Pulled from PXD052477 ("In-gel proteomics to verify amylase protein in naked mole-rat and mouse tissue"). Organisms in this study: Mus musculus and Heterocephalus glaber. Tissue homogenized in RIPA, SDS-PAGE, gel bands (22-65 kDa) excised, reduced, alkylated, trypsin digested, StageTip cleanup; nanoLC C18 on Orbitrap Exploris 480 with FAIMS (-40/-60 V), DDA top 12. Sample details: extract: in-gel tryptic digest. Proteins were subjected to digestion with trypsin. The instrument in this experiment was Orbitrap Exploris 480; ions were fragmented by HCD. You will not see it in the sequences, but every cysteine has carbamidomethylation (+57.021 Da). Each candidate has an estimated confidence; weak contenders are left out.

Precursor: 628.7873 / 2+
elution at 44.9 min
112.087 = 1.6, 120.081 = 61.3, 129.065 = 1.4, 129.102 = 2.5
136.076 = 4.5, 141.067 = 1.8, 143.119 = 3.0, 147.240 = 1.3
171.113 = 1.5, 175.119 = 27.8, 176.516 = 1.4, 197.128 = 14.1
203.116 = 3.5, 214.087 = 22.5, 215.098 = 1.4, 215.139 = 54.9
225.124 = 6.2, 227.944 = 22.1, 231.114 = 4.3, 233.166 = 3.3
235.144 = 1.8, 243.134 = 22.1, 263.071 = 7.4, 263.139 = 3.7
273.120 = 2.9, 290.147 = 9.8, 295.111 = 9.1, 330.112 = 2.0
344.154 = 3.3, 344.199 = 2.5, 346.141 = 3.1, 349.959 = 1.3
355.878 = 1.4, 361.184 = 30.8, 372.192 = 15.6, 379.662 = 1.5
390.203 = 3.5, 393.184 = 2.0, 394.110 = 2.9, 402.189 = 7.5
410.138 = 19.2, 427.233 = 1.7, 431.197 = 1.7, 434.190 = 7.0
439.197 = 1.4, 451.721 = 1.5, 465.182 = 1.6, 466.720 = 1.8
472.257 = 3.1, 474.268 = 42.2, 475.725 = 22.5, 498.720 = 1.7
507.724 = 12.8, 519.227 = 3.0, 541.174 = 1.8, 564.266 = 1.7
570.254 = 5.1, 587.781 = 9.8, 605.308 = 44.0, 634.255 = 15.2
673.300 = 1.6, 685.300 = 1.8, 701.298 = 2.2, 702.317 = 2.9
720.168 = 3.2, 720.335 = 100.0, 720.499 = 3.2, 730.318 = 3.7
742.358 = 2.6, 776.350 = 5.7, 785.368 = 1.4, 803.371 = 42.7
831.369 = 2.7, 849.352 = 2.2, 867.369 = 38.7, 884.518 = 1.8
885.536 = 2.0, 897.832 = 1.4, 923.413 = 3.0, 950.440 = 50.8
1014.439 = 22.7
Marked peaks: R-NH3 immonium (112.09), F immonium (120.08), y1 (175.12), a2 (215.14), b2-H2O (225.12), b2 (243.13), int. M(ox)D (263.07), y2-NH3 (273.12), y2 (290.15), int. FM(ox) (295.11), y3-NH3 (344.15), y3 (361.18), b3-H2O (372.19), b3 (390.20), int. M(ox)DM (394.11), y7-CH4SO++ (402.19), int. FM(ox)D (410.14), int. DMLA (431.20), y7++ (434.19), y4 (474.27), y8-CH4SO++ (475.73), y8-H2O++ (498.72), y8++ (507.72), b4-H2O (519.23), y9++ (564.27), y5 (605.31), b5-H2O (634.26), y6 (720.34), y7-CH4SO (803.37), y7 (867.37), y8-CH4SO (950.44), y8 (1014.44)
Best candidate: ELFM(ox)DMLADR, almost certain, 99%
Mods: oxidation on M4 | Calculated monoisotopic mass: 1255.5577 Da | Precursor mass error: +1.9 ppm | Share of listed intensity explained: 80% | Cleavages seen: 9 of 9 | Observed mass: 1255.560 Da